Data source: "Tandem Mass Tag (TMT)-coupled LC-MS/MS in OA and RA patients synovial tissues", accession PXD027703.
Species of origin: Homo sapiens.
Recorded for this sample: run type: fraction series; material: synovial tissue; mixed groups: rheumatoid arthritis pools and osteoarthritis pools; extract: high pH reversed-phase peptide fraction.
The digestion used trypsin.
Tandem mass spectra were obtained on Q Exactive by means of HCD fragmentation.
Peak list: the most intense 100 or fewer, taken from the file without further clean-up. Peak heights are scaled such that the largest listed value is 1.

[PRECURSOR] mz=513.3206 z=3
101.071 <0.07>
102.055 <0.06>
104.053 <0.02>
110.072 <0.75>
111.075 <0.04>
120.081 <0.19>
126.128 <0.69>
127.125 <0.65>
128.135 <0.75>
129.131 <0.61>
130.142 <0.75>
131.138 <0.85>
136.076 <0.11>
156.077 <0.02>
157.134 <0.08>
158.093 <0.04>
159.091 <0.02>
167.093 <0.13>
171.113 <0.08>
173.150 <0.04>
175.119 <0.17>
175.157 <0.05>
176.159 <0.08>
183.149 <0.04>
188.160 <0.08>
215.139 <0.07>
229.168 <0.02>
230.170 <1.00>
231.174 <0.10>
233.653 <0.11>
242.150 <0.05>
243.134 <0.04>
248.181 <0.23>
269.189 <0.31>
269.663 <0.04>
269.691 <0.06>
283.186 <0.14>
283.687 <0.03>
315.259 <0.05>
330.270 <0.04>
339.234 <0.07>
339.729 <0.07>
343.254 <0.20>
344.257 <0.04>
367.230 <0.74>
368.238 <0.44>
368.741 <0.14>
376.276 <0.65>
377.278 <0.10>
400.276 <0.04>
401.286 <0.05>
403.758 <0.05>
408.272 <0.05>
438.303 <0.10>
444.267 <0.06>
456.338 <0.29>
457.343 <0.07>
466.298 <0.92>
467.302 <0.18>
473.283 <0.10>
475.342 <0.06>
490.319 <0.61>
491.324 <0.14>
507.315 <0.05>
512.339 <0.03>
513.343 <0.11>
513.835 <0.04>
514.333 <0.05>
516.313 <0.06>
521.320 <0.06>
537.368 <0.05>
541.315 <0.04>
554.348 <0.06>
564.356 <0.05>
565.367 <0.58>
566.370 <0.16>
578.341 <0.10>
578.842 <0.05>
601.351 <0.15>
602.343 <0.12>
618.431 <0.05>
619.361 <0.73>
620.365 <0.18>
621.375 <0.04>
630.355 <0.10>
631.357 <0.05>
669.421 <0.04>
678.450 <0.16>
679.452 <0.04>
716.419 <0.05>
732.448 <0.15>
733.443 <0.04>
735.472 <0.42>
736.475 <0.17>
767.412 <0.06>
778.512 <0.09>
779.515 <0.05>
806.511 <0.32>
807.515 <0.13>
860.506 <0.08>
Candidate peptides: {"(+229.16)-HVVLGAIENK(+229.16)": 0.99}
Mods: a TMT 6/10/11-plex tag on the N-terminus and a TMT 6/10/11-plex tag on K10 | Molecular formula: C64[13C]8H122N16[15N]2O18 | Theoretical neutral mass: 1536.9394 Da | Matched intensity: 78% | Backbone bonds with an ion: 9 of 9 | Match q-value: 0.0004 | From protein: N-alpha-acetyltransferase 10 (NAA10, P41227) | Protein positions: 170-179 | Precursor neutral mass: 1536.940 Da | Order not fixed by the main ion series: none
Peak identities:
102.06,Imm-E
110.07,Imm-H
111.08,Imm-H M+1
126.13,reporter ion
127.13,reporter ion
128.14,reporter ion
129.13,reporter ion
130.14,reporter ion
131.14,reporter ion
171.11,internal LG
215.14,internal IE-CO
230.17,cleaved tag
231.17,cleaved tag M+1
233.65,b2 2+
242.15,internal LGA
243.13,internal IE
283.19,b3 2+
283.69,b3 2+ M+1
339.23,a1
339.73,b4 2+
367.23,b1
368.24,b5 2+
368.74,b5 2+ M+1
376.28,y1
377.28,y1 M+1
403.76,b6 2+
438.30,a2
466.30,b2
467.30,b2 M+1
490.32,y2
491.32,y2 M+1
507.32,p-H2O 3+
537.37,a3
565.37,b3
566.37,b3 M+1
601.35,y3-H2O
619.36,y3
620.37,y3 M+1
678.45,b4
679.45,b4 M+1
732.45,y4
735.47,b5
736.48,b5 M+1
778.51,a6
779.52,a6 M+1
806.51,b6
807.52,b6 M+1
860.51,y6